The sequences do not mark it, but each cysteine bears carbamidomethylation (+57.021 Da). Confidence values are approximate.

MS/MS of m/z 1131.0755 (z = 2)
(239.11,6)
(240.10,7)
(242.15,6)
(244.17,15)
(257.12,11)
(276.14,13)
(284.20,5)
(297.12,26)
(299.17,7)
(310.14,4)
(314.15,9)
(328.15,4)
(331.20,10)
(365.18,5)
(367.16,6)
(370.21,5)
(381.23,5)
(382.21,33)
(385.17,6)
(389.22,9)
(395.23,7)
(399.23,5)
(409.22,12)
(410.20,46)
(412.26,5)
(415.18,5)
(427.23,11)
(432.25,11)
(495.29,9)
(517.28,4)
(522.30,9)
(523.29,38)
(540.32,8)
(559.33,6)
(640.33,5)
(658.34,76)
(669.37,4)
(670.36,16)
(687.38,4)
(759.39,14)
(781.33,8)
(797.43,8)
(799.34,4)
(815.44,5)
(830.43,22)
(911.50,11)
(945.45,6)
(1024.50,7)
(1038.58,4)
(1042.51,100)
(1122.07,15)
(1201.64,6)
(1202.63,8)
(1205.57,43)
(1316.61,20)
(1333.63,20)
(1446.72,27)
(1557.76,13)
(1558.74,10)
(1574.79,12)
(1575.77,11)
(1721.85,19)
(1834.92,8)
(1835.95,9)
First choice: QQGLLFQLQYPDATPETSPK
ID confidence: 0.99
Alternatives: n/a
Modifications: none
Elemental formula: C102H157N25O33
Precursor mass error: -0.5 ppm
Matched intensity: 87%
Bonds covered: 16 of 19
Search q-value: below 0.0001
Order taken from the database: P15-E16, P19-K20
Peak assignments: {"y2": 244.17, "y3": 331.20, "y4": 432.25, "y6": 658.34, "y7": 759.39, "y8": 830.43, "y9": 945.45, "y10": 1042.51, "y11": 1205.57, "y12": 1333.63, "y13": 1446.72, "y14": 1574.79, "y15": 1721.85, "y16": 1834.92, "b2": 257.12, "b3": 314.15, "b4": 427.23, "b5": 540.32, "b6": 687.38, "b7": 815.44, "y6-H2O": 640.33, "y10-H2O": 1024.50, "y12-NH3": 1316.61, "y14-NH3": 1557.76, "b2-H2O": 239.11, "b2-NH3": 240.10, "b3-NH3": 297.12, "b4-H2O": 409.22, "b4-NH3": 410.20, "b5-H2O": 522.30, "b5-NH3": 523.29, "b6-H2O": 669.37, "b6-NH3": 670.36, "b7-H2O": 797.43, "b8-NH3": 911.50, "b9-H2O": 1038.58, "b10-H2O": 1201.64, "b10-NH3": 1202.63, "a4": 399.23, "p-H2O++": 1122.07, "int QL": 242.15, "int FQ": 276.14, "int GLL": 284.20, "int QGL": 299.17, "int TPE-H2O": 310.14, "int TPE": 328.15, "int QLQ": 370.21, "int PDAT": 385.17, "int LFQ": 389.22, "int QGLL": 412.26, "int PETS": 415.18, "int FQLQ": 517.28}

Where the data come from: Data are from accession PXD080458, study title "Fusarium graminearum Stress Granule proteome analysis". The material is from Fusarium graminearum. Sample conditions: extract: stress granule-enriched fraction. Proteins were proteolysed with trypsin. Note that the instrument was Q Exactive.